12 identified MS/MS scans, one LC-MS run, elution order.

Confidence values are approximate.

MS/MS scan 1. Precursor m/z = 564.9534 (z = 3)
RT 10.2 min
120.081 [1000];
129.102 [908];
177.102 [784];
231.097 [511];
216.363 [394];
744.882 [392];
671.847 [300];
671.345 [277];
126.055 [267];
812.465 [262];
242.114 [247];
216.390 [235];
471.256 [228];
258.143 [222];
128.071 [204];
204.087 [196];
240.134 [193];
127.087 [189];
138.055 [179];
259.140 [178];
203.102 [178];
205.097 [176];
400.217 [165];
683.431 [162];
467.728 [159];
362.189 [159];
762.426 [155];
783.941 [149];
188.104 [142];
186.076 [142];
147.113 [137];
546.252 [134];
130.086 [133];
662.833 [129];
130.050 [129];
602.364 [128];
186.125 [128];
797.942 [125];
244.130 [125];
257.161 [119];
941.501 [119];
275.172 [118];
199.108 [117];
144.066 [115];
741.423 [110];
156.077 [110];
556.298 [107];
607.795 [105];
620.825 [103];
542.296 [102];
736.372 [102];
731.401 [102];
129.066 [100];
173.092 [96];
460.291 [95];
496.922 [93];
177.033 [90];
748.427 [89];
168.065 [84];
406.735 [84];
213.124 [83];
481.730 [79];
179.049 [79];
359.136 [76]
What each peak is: 147.11 (y1 +K), 275.17 (y2 +Q), 460.29 (y4 +GK), 602.36 (y6 +AA), 731.40 (y7 +E), 556.30 (y10 2+ +RSH), 620.83 (y11 2+ +E), 671.35 (y12 2+ +T), 744.88 (y13 2+ +F), 496.92 (y13 3+), 205.10 (b2 +GF), 481.73 (b8 2+), 546.25 (b9 2+ +E), 129.10 (y1-H2O), 130.09 (y1-NH3), 257.16 (y2-H2O), 258.14 (y2-NH3), 662.83 (y12-NH3 2+), 736.37 (y13-NH3 2+), 177.10 (a2), 120.08 (imm(F)), 671.85 (y12 2+ isotope)
Candidate: GFFTERSHEAAGKQK
Assignment confidence: 99%
Close rivals: none found
Mods: none; Formula: C74H113N23O23; Mass error: +0.2 ppm; Explained intensity: 45%; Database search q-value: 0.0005; Measured neutral mass: 1691.838 Da

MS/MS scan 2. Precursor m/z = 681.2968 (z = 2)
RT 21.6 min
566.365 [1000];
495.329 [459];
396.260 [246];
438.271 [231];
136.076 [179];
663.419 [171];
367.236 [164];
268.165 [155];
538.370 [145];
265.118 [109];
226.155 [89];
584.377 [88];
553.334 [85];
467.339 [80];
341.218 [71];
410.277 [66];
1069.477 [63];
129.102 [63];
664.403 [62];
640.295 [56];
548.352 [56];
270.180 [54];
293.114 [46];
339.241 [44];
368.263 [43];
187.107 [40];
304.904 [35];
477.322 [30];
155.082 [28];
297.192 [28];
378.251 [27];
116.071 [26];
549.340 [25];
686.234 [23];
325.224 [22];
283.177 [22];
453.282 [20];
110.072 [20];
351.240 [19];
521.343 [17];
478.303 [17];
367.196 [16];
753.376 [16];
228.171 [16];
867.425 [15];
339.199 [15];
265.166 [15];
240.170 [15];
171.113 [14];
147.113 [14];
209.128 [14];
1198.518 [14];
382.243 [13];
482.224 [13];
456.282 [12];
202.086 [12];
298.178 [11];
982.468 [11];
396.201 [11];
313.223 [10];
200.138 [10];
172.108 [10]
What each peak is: 147.11 (y1 +K), 367.20 (y3 +GY), 482.22 (y4 +D), 640.30 (y6 +GT), 753.38 (y7 +I), 867.43 (y8 +N), 1069.48 (y10 +SD), 1198.52 (y11 +E), 293.11 (b2 +YE), 129.10 (y1-H2O), 265.12 (a2), 136.08 (imm(Y))
Candidate: YESDNIGTDGYK
Assignment confidence: 90%
Close rivals: none found
Mods: none; Formula: C58H84N14O24; Mass error: +0.6 ppm; Explained intensity: 13%; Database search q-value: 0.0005; Measured neutral mass: 1360.579 Da

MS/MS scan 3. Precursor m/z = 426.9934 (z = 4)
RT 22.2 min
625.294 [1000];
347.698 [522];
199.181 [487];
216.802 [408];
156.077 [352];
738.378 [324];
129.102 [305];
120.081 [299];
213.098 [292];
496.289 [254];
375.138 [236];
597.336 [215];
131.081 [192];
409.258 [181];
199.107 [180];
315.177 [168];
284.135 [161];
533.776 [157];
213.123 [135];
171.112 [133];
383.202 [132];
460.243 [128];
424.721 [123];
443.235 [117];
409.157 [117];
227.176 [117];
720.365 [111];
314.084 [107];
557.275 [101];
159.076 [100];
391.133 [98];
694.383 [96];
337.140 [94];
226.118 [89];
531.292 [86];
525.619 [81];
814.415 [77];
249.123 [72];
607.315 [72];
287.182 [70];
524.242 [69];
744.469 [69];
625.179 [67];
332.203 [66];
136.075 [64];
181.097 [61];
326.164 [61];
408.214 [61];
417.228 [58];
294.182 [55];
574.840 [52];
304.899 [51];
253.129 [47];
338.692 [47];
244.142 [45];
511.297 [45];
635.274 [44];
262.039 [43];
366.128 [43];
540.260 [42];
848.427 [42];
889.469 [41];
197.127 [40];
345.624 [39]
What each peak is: 744.47 (y6), 574.84 (y9 2+ +KFE), 244.14 (b2 +RS), 315.18 (b3 +A), 443.24 (b4 +Q), 557.28 (b5 +N), 408.21 (b7-NH3 2+), 287.18 (a3), 120.08 (imm(F))
Candidate: RSAQNKFEQIRSKL
Assignment confidence: 90%
Close rivals: none found
Mods: none; Formula: C73H125N25O22; Mass error: +0.8 ppm; Explained intensity: 11%; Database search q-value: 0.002; Measured neutral mass: 1703.944 Da

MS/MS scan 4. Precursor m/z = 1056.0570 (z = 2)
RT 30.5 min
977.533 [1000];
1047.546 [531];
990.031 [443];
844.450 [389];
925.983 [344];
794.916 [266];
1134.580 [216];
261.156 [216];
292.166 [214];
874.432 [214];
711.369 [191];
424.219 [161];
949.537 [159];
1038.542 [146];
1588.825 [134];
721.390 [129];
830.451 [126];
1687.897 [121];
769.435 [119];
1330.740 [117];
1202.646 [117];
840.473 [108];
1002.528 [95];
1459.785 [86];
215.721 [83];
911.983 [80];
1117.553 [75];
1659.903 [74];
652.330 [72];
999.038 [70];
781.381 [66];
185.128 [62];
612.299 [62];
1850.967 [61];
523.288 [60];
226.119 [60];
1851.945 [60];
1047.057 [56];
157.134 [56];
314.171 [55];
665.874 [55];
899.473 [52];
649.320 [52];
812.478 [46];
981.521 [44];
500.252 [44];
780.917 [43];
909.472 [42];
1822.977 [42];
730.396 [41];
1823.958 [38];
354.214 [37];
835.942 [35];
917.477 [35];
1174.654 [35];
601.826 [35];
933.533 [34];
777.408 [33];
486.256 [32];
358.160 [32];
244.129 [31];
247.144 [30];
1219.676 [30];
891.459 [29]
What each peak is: 261.16 (y2 +KN), 424.22 (y3 +Y), 523.29 (y4 +V), 652.33 (y5 +E), 781.38 (y6 +E), 909.47 (y7 +K), 1134.58 (y9 +PQ), 899.47 (y14 2+), 185.13 (b2 +AL), 314.17 (b3 +E), 500.25 (b4 +W), 769.44 (b6 +IR), 840.47 (b7 +A), 977.53 (b8 +H), 1202.65 (b10 +PQ), 601.83 (b10 2+), 1330.74 (b11 +K), 665.87 (b11 2+), 1459.79 (b12 +E), 730.40 (b12 2+), 1588.83 (b13 +E), 794.92 (b13 2+), 1687.90 (b14 +V), 844.45 (b14 2+), 1850.97 (b15 +Y), 925.98 (b15 2+), 990.03 (b16 2+ +K), 244.13 (y2-NH3), 891.46 (y7-H2O), 1117.55 (y9-NH3), 721.39 (b12-H2O 2+), 835.94 (b14-NH3 2+), 917.48 (b15-NH3 2+), 981.52 (b16-NH3 2+), 157.13 (a2), 812.48 (a7), 949.54 (a8), 1174.65 (a10), 1659.90 (a14), 1047.06 (precursor-H2O 2+), 1047.55 (precursor-NH3 2+), 226.12 (int. PQ), 292.17 (int. YK), 354.21 (int. PQK), 358.16 (int. EEV), 486.26 (int. KEEV), 612.30 (int. PQKEE), 711.37 (int. PQKEEV)
Candidate: ALEWIRAHPQKEEVYKN
Assignment confidence: 99%
Close rivals: none found
Mods: none; Formula: C96H147N27O27; Mass error: +1.6 ppm; Explained intensity: 85%; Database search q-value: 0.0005; Measured neutral mass: 2110.099 Da

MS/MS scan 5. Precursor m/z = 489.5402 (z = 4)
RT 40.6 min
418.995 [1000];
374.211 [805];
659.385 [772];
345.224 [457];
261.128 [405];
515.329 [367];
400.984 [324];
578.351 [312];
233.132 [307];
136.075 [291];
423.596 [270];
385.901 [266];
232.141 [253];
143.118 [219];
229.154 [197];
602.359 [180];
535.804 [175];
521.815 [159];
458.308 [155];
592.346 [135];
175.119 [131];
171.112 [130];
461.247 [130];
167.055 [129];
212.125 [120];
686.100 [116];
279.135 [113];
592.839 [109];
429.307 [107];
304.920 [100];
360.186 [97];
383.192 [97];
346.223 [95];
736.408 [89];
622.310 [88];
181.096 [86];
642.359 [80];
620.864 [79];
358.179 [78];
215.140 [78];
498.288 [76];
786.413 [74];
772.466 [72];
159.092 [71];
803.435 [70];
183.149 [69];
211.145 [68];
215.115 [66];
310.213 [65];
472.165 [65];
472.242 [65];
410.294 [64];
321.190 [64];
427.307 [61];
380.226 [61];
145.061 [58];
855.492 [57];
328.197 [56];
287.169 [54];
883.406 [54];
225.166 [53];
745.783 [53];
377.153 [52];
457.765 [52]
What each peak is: 175.12 (y1 +R), 232.14 (y2 +G), 345.22 (y3 +I), 458.31 (y4 +L), 515.33 (y5 +G), 602.36 (y6 +S), 659.39 (y7 +G), 772.47 (y8 +I), 786.41 (b7), 457.77 (b8 2+ +K), 535.80 (b10 2+ +VG), 592.35 (b11 2+ +I), 215.12 (y2-NH3), 328.20 (y3-NH3), 642.36 (y7-NH3), 321.19 (y7-H2O 2+), 383.19 (b4-NH3), 498.29 (b9-H2O 2+), 287.17 (int. SKA)
Candidate: (+42.01)-ASKARTEKVGIIGSGLIGR
Assignment confidence: 99%
Close rivals: none found
Mods: acetylation on the N-terminus; Formula: C84H151N27O26; Mass error: -0.3 ppm; Explained intensity: 31%; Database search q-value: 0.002; Measured neutral mass: 1954.132 Da

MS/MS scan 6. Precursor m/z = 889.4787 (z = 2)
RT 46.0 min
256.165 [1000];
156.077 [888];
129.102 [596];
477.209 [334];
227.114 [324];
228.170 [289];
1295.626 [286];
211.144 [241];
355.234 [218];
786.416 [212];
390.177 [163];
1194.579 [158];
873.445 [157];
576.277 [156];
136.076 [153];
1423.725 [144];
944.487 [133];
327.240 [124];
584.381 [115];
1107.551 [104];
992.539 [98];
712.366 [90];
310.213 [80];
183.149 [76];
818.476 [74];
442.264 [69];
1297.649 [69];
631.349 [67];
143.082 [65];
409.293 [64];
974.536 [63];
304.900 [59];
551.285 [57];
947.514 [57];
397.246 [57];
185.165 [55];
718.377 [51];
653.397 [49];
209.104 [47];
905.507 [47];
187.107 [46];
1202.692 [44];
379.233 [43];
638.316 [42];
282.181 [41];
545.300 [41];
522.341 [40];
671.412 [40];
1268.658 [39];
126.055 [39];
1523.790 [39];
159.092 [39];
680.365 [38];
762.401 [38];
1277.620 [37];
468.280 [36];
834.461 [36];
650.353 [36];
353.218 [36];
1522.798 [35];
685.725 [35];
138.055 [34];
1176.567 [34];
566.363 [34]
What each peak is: 156.08 (y1 +H), 227.11 (y2 +A), 390.18 (y3 +Y), 477.21 (y4 +S), 576.28 (y5 +V), 786.42 (y7 +PI), 873.45 (y8 +S), 944.49 (y9 +A), 1107.55 (y10 +Y), 1194.58 (y11 +S), 1295.63 (y12 +T), 1423.73 (y13 +K), 712.37 (y13 2+), 1522.80 (y14 +V), 143.08 (b2 +AA), 256.17 (b3 +I), 355.23 (b4 +V), 584.38 (b6 +KT), 671.41 (b7 +S), 905.51 (b9 +YA), 992.54 (b10 +S), 545.30 (b11 2+ +P), 209.10 (y2-H2O), 1176.57 (y11-H2O), 1277.62 (y12-H2O), 566.36 (b6-H2O), 653.40 (b7-H2O), 974.54 (b10-H2O), 228.17 (a3), 327.24 (a4), 183.15 (int. PI-CO), 187.11 (int. VS), 211.14 (int. PI), 310.21 (int. PIV), 397.25 (int. SPIV), 631.35 (int. PIVSYA), 136.08 (imm(Y)), 1523.79 (y14 isotope)
Candidate: AAIVKTSYASPIVSYAH
Assignment confidence: 99%
Close rivals: none found
Mods: none; Formula: C82H128N20O24; Mass error: +1.0 ppm; Explained intensity: 78%; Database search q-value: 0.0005; Measured neutral mass: 1776.943 Da

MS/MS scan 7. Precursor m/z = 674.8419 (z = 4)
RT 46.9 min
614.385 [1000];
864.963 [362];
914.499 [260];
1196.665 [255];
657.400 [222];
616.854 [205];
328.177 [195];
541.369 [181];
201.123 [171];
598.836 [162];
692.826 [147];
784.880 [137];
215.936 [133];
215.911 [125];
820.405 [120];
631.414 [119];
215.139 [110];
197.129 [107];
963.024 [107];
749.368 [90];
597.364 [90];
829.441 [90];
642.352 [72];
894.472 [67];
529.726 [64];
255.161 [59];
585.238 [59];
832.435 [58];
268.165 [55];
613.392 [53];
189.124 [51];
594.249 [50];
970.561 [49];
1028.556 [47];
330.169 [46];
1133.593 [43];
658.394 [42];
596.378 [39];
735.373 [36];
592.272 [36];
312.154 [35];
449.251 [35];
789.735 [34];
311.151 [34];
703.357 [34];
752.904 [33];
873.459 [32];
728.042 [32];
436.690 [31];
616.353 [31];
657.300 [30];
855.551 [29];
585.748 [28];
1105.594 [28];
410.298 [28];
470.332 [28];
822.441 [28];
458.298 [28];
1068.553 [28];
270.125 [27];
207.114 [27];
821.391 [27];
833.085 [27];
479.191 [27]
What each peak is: 458.30 (y4), 855.55 (y7 +QLR), 970.56 (y8 +D), 1196.67 (y10 +PE), 598.84 (y10 2+), 894.47 (y15 2+), 789.74 (y20 3+), 201.12 (b2 +SL), 330.17 (b3 +E), 657.30 (b17 3+), 596.38 (y5-H2O), 597.36 (y5-NH3), 312.15 (b3-H2O)
Candidate: SLEWNAAHPDHEIPEDQLRPTLK
Assignment confidence: 90%
Close rivals: none found
Mods: none; Formula: C119H182N34O38; Mass error: +1.1 ppm; Explained intensity: 17%; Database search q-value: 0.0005; Measured neutral mass: 2695.338 Da

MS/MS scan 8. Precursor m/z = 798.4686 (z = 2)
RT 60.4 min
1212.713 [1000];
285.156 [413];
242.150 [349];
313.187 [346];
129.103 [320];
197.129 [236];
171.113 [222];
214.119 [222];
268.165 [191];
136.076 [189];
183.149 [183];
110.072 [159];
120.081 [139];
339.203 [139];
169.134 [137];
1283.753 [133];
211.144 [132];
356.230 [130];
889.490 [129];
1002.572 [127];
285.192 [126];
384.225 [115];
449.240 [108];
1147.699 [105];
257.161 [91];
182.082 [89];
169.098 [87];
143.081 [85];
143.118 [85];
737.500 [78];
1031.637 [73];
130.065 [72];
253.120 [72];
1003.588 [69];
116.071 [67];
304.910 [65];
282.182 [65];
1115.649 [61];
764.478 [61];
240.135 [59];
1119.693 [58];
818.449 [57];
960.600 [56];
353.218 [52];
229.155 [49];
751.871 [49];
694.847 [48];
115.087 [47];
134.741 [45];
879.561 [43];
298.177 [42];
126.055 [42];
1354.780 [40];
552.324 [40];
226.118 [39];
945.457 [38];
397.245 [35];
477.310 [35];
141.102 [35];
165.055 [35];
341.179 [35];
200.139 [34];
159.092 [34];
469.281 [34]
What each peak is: 182.08 (y1 +Y), 253.12 (y2 +A), 449.24 (y4 +PV), 818.45 (y8), 889.49 (y9 +A), 1002.57 (y10 +I), 1115.65 (y11 +I), 1212.71 (y12 +P), 1283.75 (y13 +A), 1354.78 (y14 +A), 171.11 (b2 +VA), 242.15 (b3 +A), 313.19 (b4 +A), 384.23 (b5 +A), 1147.70 (b13), 143.12 (a2), 285.19 (a4), 356.23 (a5), 115.09 (int. AA-CO), 141.10 (int. AP-CO), 143.08 (int. AA), 169.10 (int. AP), 169.13 (int. PV-CO), 183.15 (int. PI-CO), 197.13 (int. PV), 211.14 (int. PI), 214.12 (int. AAA), 240.14 (int. AAP), 268.17 (int. APV), 282.18 (int. API), 285.16 (int. AAAA), 339.20 (int. AAPV), 353.22 (int. AAPI), 136.08 (imm(Y))
Candidate: VAAAAPIIAARAAPVAY
Assignment confidence: 99%
Close rivals: none found
Mods: none; Formula: C74H122N20O19; Mass error: +2.0 ppm; Explained intensity: 74%; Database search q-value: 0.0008; Measured neutral mass: 1594.923 Da

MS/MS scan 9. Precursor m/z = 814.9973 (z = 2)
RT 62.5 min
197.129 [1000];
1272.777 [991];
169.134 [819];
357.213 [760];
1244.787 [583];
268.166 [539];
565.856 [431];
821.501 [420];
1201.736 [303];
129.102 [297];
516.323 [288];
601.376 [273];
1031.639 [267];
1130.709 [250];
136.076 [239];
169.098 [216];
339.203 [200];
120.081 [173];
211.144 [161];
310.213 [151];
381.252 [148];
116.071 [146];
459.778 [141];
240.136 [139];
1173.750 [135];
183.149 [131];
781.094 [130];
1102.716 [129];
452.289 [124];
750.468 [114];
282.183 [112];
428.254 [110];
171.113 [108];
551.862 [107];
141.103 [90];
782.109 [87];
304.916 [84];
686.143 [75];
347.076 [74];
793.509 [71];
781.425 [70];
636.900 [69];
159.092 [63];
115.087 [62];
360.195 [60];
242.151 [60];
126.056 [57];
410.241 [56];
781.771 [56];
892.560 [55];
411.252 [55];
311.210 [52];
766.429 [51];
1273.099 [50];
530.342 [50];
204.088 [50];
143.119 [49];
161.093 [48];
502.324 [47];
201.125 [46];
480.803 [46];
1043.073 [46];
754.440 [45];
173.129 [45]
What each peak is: 161.09 (y2 +AA), 357.21 (y4 +PV), 428.25 (y5 +A), 169.10 (b2 +AP), 282.18 (b3 +I), 381.25 (b4 +V), 452.29 (b5 +A), 750.47 (b8 +ARA), 821.50 (b9 +A), 411.25 (b9 2+), 459.78 (b10 2+ +P), 1031.64 (b11 +L), 516.32 (b11 2+), 1130.71 (b12 +V), 565.86 (b12 2+), 1201.74 (b13 +A), 601.38 (b13 2+), 1272.78 (b14 +A), 636.90 (b14 2+), 242.15 (y3-H2O), 339.20 (y4-H2O), 141.10 (a2), 793.51 (a9), 1102.72 (a12), 1173.75 (a13), 1244.79 (a14), 143.12 (int. VA-CO), 169.13 (int. PV-CO), 171.11 (int. VA), 183.15 (int. PI-CO), 197.13 (int. PV), 211.14 (int. PI), 240.14 (int. AAP), 268.17 (int. APV), 310.21 (int. PIV)
Candidate: APIVAARAAPLVAAPVAA
Assignment confidence: 99%
Close rivals: none found
Mods: none; Formula: C75H129N21O19; Mass error: +1.6 ppm; Explained intensity: 80%; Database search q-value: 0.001; Measured neutral mass: 1627.980 Da

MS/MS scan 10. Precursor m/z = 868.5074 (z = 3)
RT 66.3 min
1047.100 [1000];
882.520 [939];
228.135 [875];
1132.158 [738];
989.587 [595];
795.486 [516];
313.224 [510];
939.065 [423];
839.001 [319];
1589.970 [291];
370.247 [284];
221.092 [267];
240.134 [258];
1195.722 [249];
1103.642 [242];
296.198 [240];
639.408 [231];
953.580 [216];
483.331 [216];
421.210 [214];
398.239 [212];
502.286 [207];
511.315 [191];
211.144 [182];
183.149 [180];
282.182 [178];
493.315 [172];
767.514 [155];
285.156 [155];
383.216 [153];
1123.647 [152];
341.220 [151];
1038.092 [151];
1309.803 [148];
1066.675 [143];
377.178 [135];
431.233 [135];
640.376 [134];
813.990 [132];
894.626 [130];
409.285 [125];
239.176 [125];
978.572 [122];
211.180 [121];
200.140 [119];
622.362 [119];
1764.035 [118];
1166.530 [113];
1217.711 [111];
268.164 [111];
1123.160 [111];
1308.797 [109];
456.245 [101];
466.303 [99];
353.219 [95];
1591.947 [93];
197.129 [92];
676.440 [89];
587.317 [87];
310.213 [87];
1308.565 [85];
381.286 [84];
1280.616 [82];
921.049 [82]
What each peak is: 383.22 (y3 +RAH), 639.41 (y5 +KK), 767.51 (y6 +K), 953.58 (y7 +W), 1066.68 (y8 +L), 1195.72 (y9 +E), 1308.80 (y10 +I), 1589.97 (y13 +PAL), 795.49 (y13 2+), 839.00 (y14 2+ +S), 1764.04 (y15 +S), 882.52 (y15 2+), 939.07 (y16 2+ +L), 989.59 (y17 2+ +T), 1103.64 (y19 2+ +LD), 1132.16 (y20 2+ +G), 228.14 (b3 +GLG), 341.22 (b4 +L), 398.24 (b5 +G), 1047.10 (b20 2+), 1123.16 (y20-H2O 2+), 1123.65 (y20-NH3 2+), 493.32 (b6-H2O), 1038.09 (b20-H2O 2+), 200.14 (a3), 313.22 (a4), 370.25 (a5), 282.18 (int. PAL), 1309.80 (y10 isotope)
Candidate: GLGLGLDTLSSPALIELWKKKRAH
Assignment confidence: 99%
Close rivals: none found
Mods: none; Formula: C119H199N33O32; Mass error: +1.7 ppm; Explained intensity: 66%; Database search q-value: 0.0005; Measured neutral mass: 2602.500 Da

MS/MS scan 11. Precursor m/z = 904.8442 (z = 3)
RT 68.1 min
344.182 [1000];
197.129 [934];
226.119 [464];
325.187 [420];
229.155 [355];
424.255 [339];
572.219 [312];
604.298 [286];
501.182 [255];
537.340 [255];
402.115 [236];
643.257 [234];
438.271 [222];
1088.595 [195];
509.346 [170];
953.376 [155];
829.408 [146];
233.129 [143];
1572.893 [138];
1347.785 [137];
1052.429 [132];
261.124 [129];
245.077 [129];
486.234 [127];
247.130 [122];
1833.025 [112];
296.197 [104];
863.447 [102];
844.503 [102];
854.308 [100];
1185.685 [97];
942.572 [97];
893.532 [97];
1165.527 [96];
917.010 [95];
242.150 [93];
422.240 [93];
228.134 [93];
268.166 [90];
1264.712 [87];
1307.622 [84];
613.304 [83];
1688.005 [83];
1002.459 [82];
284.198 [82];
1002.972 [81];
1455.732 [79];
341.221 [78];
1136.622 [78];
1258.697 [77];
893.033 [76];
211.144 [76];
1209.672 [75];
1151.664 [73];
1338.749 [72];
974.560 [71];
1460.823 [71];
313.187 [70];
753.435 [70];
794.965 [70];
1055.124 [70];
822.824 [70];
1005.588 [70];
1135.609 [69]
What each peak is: 247.13 (y2 +VE), 344.18 (y3 +P), 604.30 (y5 +PY), 829.41 (y7 +PQ), 1088.60 (y19 2+), 1258.70 (y22 2+ +VQI), 197.13 (b2 +VP), 296.20 (b3 +V), 424.26 (b4 +Q), 537.34 (b5 +I), 1264.71 (b11), 1460.82 (b13 +PV), 794.97 (b14 2+ +K), 1688.01 (b15 +V), 844.50 (b15 2+), 893.03 (b16 2+ +P), 942.57 (b17 2+ +V), 1055.12 (b19 2+ +PQ), 1136.62 (y20-NH3 2+), 509.35 (a5), 211.14 (int. IP), 226.12 (int. PQ), 228.13 (int. VQ), 233.13 (int. PY-CO), 242.15 (int. QI), 261.12 (int. PY), 325.19 (int. PVQ), 341.22 (int. VQI), 422.24 (int. PVPQ), 438.27 (int. PVQI), 486.23 (int. PQPY), 893.53 (b16 2+ isotope)
Candidate: VPVQIPVDRPYPVKVPVPQPYPVE
Assignment confidence: 99%
Close rivals: none found
Mods: none; Formula: C130H202N30O33; Mass error: +2.1 ppm; Explained intensity: 62%; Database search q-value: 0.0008; Measured neutral mass: 2711.511 Da

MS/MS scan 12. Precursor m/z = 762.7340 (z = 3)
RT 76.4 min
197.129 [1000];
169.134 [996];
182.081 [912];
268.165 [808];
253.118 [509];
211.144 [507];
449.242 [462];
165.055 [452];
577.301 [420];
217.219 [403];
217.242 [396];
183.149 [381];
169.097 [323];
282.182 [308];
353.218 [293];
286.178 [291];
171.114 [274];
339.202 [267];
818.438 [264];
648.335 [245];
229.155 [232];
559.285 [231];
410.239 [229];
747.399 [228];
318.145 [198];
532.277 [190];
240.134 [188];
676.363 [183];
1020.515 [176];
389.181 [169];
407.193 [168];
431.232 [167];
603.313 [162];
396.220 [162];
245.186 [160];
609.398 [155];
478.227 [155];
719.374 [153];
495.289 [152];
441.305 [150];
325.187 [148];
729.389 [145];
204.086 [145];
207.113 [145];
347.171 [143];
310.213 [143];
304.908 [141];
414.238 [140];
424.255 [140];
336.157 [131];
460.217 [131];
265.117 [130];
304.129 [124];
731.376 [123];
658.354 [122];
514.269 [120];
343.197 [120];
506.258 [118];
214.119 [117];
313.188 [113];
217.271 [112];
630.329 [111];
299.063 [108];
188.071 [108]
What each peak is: 182.08 (y1 +Y), 253.12 (y2 +A), 449.24 (y4 +PV), 171.11 (b2 +VA), 506.26 (b5 +YTA), 577.30 (b6 +A), 676.36 (b7 +V), 747.40 (b8 +A), 818.44 (b9 +A), 1020.52 (y10-H2O), 559.29 (b6-H2O), 658.35 (b7-H2O), 729.39 (b8-H2O), 240.13 (int. AAP), 268.17 (int. APV), 313.19 (int. AAVA), 318.15 (int. AYT-H2O), 336.16 (int. AYT), 339.20 (int. VAAP), 343.20 (int. TAAV), 347.17 (int. AQF), 407.19 (int. AYTA), 532.28 (int. PVAYT), 603.31 (int. PVAYTA)
Candidate: VAYTAAVAAPVAYTAQFAAPVAY
Assignment confidence: 90%
Close rivals: none found
Mods: none; Formula: C109H160N24O30; Mass error: +3.0 ppm; Explained intensity: 40%; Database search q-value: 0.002; Measured neutral mass: 2285.180 Da

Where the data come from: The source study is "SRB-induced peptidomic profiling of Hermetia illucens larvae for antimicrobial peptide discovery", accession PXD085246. Species of origin: Hermetia illucens. The study looks for antimicrobial peptides that black soldier fly larvae make when challenged with the sulfate-reducing bacterium Desulfovibrio vulgaris. Fifth-instar larvae injected with D. vulgaris were compared with untreated control larvae by peptidomics, and upregulated peptides were screened as antimicrobial candidates. Recorded for this sample: material: whole larvae; time: fifth-instar larvae, 24 h after challenge; treatment: untreated control; extract: 8 M urea lysate, ultrafiltration filtrate (peptides). The peptides were analyzed without enzymatic digestion. The measurements used Q Exactive HF-X as the mass spectrometer and HCD for fragmentation.